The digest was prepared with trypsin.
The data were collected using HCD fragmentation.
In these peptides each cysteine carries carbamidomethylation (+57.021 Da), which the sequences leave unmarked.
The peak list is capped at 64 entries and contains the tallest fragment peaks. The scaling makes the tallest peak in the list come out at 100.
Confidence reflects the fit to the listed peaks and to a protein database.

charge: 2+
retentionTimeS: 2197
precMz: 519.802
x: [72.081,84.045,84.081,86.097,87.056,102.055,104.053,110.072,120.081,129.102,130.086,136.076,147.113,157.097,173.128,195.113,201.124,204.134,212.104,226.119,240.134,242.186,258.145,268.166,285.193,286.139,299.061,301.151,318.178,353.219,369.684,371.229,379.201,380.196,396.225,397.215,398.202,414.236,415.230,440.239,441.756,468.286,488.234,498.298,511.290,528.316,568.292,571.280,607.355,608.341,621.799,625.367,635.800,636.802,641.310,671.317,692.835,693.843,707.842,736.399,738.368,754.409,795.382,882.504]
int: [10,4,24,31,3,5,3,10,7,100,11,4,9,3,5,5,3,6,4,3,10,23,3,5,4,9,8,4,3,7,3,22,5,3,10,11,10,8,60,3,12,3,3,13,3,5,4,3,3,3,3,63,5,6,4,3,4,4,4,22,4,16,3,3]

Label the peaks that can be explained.
84.045 is imm(E-H2O), 84.081 is imm(K-NH3), 86.097 is imm(L/I), 87.056 is imm(N), 102.055 is imm(E), 129.102 is a1, 130.086 is y1-NH3, 147.113 is y1, 157.097 is b1, 204.134 is y2, 212.104 is int PN, 240.134 is int KE-H2O, 258.145 is int KE, 268.166 is b2-NH3, 285.193 is b2, 301.151 is y3-NH3, 318.178 is y3, 396.225 is b3-H2O, 398.202 is y4-NH3, 414.236 is b3, 415.230 is y4, 441.756 is y8²⁺, 511.290 is b4, 528.316 is y5, 608.341 is y6-NH3, 625.367 is y6, 736.399 is y7-H2O, 754.409 is y7, 882.504 is y8

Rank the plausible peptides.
{"[Carbamyl]-LKEPLPNGK": "very high"}

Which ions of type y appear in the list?
y1, y2, y3, y4, y5, y6, y7 and y8.

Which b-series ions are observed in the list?
b1, b2, b3 and b4.

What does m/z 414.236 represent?
That's b3 at m/z 414.236, in other words the first 3 residues (LKE), charge 1+.

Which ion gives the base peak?
The signal at m/z 129.102 corresponds to a1, namely the first residue (L), charge 1+, minus CO.